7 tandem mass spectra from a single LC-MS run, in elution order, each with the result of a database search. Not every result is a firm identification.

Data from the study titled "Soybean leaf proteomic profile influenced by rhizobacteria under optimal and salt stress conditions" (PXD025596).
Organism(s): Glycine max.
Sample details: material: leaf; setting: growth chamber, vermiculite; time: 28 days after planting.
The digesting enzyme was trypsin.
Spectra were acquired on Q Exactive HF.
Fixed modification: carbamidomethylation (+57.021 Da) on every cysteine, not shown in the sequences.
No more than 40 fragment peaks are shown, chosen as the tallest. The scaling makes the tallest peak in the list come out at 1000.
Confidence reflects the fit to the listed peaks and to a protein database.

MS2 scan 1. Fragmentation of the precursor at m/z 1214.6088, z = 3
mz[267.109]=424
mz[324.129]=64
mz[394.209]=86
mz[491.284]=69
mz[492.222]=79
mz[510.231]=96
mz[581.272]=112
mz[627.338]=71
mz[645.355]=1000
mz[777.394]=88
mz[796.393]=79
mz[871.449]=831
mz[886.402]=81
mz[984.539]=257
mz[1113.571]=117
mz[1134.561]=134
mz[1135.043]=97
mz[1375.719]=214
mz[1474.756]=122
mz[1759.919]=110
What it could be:
  HEGSVATIGITDHAQDHLGEVVYVELPEPGGTVSK (confidence 90%)
Calculated mass: 3640.8009 Da
Share of listed intensity explained: 88%
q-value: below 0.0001
Protein: Glycine cleavage system H protein (LOC100785811, A0A0R4J4A7)
Stretches of unproven order: H1-E2, S4-V5, T7-L18, G19-V21, Y23-V24, P27-E28, P29-G30, G31-K35
Peak identities: {"y5": 491.284, "y7": 645.355, "y9": 871.449, "y10": 984.539, "y11": 1113.571, "y13": 1375.719, "y14": 1474.756, "y17": 1759.919, "b2": 267.109, "b3": 324.129, "b5": 510.231, "b6": 581.272, "y7-H2O": 627.338, "b5-H2O": 492.222, "b8-H2O": 777.394}

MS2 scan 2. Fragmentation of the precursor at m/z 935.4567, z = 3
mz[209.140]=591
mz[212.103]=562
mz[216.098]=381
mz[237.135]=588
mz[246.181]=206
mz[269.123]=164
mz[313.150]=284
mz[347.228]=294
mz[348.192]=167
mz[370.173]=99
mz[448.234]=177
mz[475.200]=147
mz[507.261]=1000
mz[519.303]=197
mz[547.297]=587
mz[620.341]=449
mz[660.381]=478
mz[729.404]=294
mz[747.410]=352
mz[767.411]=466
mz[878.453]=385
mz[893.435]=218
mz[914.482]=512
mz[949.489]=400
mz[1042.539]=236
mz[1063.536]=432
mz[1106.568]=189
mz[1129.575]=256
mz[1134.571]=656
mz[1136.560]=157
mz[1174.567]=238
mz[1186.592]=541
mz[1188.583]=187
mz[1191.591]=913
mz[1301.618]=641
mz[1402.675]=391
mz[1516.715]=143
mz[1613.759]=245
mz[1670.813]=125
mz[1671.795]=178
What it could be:
  HVGPGVLSMANAGPNTNGSQFFICTVK with an M+1 precursor (confidence 90%)
Calculated mass: 2802.3582 Da
Share of listed intensity explained: 83%
Stretches of unproven order: H1-V2, G3-G5, P14-N15, T16-N17, V26-K27
Peak identities: {"y2": 246.181, "y3": 347.228, "y4": 507.261, "y5": 620.341, "y6": 767.411, "y7": 914.482, "y8": 1042.539, "y9": 1129.575, "y10": 1186.592, "b2": 237.135, "b5": 448.234, "b6": 547.297, "b7": 660.381, "b8": 747.410, "b9": 878.453, "b10": 949.489, "b11": 1063.536, "b12": 1134.571, "b13": 1191.591, "b15": 1402.675, "b8-H2O": 729.404, "b13-NH3": 1174.567, "a2": 209.140, "a6": 519.303, "int(PN)": 212.103, "int(NT)": 216.098, "int(GPN)": 269.123, "int(PNT)": 313.150, "int(GPNT)": 370.173}

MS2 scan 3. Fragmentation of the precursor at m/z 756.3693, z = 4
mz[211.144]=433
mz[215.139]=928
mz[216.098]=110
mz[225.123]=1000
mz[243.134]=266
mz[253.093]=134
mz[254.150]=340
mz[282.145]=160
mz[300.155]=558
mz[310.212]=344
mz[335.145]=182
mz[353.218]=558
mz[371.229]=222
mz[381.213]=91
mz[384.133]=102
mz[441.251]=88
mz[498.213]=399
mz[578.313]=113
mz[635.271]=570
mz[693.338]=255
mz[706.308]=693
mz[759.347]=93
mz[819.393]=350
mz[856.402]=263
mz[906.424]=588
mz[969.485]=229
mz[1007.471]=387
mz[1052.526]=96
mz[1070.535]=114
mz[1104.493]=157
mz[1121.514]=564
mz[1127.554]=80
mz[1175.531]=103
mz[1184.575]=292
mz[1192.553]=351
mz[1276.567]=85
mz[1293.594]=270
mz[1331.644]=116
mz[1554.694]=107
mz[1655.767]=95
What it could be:
  ELGVPIVMHDYLTGGFTANTSLAHYCR (confidence 99%)
Calculated mass: 3021.4477 Da
Share of listed intensity explained: 80%
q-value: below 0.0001
Protein: Ribulose bisphosphate carboxylase large chain (rbcL, P27066)
Stretches of unproven order: E1-L2, V4-L12, T13-F16, Y25-R27
Peak identities: {"y3": 498.213, "y4": 635.271, "y5": 706.308, "y6": 819.393, "y7": 906.424, "y8": 1007.471, "y9": 1121.514, "y10": 1192.553, "y11": 1293.594, "y15": 1655.767, "b2": 243.134, "b3": 300.155, "y9-NH3": 1104.493, "y10-NH3": 1175.531, "y11-NH3": 1276.567, "b2-H2O": 225.123, "b3-H2O": 282.145, "b4-H2O": 381.213, "a2": 215.139, "int(PI)": 211.144, "int(NT)": 216.098, "int(HD)": 253.093, "int(GVP)": 254.150, "int(VPI)": 310.212, "int(MHD)": 384.133, "int(PIVM)": 441.251, "int(PIVMH)": 578.313, "int(PIVMHD)": 693.338}

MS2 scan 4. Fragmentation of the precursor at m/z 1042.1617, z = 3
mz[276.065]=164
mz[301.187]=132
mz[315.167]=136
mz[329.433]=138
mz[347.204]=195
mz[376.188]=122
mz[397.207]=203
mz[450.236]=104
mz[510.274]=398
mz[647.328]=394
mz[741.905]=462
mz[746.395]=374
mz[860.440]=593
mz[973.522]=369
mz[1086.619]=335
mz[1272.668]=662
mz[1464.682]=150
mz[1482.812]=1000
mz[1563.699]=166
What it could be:
  SGLGYCDIAEGFGDEAPLGELINVHYTAR (confidence 90%)
Calculated mass: 3123.4608 Da
Share of listed intensity explained: 87%
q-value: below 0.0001
Stretches of unproven order: S1-G4, Y5-A16, P17-L18, G19-E20, T27-R29
Peak identities: {"y3": 347.204, "y4": 510.274, "y5": 647.328, "y6": 746.395, "y7": 860.440, "y8": 973.522, "y9": 1086.619, "y11": 1272.668, "y13": 1482.812, "y13++": 741.905, "b4": 315.167, "int(CD)": 276.065, "int(PLGE)": 397.207}

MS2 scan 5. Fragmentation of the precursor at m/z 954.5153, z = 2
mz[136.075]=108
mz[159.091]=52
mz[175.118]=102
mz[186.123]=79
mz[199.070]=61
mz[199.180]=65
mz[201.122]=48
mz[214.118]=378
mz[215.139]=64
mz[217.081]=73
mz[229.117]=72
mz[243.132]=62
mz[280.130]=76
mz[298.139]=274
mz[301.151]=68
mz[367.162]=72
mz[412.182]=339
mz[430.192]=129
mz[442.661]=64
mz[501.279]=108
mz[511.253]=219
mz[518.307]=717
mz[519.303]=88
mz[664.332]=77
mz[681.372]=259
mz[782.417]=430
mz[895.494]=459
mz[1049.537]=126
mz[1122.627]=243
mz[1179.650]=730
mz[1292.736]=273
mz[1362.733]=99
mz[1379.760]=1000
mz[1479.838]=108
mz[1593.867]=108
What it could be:
  ESVNVSLGNLLTYPFVR (confidence 99%)
Calculated mass: 1907.0153 Da
Share of listed intensity explained: 87%
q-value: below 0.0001
Protein: Carbonic anhydrase (LOC100500448, I1K1G3)
Stretches of unproven order: E1-S2, V3-N4, N9-L10, P14-V16
Peak identities: {"y1": 175.118, "y4": 518.307, "y5": 681.372, "y6": 782.417, "y7": 895.494, "y9": 1122.627, "y10": 1179.650, "y11": 1292.736, "y12": 1379.760, "b2": 217.081, "b4": 430.192, "y4-NH3": 501.279, "y12-NH3": 1362.733, "b2-H2O": 199.070, "b3-H2O": 298.139, "b4-H2O": 412.182, "b5-H2O": 511.253, "int(VN-CO)": 186.123, "int(SL)": 201.122, "int(VN)": 214.118, "int(LT)": 215.139, "int(SVN)": 301.151, "immonium Y": 136.075}

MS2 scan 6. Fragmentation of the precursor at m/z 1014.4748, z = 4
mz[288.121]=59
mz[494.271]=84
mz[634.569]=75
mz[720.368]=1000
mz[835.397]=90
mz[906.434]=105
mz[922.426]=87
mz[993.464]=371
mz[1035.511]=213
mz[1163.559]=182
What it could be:
  YLGPFSEQIPSYLTGEFPGDYGWDTAGLSADPETFAR (confidence 60%)
  anything else (confidence 40%)
Peak identities: {"y4": 494.271, "y6": 720.368, "y7": 835.397, "y8": 906.434, "y9": 993.464, "y11": 1163.559, "b8": 922.426, "b9": 1035.511, "int(TGE)": 288.121}

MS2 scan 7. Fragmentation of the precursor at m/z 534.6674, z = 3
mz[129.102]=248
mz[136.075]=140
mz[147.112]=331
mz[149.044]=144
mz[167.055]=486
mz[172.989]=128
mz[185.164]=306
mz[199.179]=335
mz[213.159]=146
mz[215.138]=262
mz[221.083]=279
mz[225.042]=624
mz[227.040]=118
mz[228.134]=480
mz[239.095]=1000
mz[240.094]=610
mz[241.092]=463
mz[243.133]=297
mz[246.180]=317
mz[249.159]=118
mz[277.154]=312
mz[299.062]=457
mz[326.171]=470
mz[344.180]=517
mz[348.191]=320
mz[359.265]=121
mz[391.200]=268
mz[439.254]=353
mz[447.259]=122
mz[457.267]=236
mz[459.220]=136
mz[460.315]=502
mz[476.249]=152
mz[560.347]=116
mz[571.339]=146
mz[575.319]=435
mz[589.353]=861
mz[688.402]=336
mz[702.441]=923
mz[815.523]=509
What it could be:
  VQYLALVLLETLVK (confidence 99%)
Calculated mass: 1600.9804 Da
Share of listed intensity explained: 52%
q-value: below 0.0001
Stretches of unproven order: V1-Q2, L4-A5
Peak identities: {"y1": 147.112, "y2": 246.180, "y3": 359.265, "y4": 460.315, "y5": 589.353, "y6": 702.441, "y7": 815.523, "b2": 228.134, "b3": 391.200, "b5": 575.319, "b6": 688.402, "y1-H2O": 129.102, "y5-H2O": 571.339, "int(LET-H2O)": 326.171, "int(LET)": 344.180, "int(YLA)": 348.191, "int(LLET)": 457.267, "int(QYLA)": 476.249, "immonium Y": 136.075}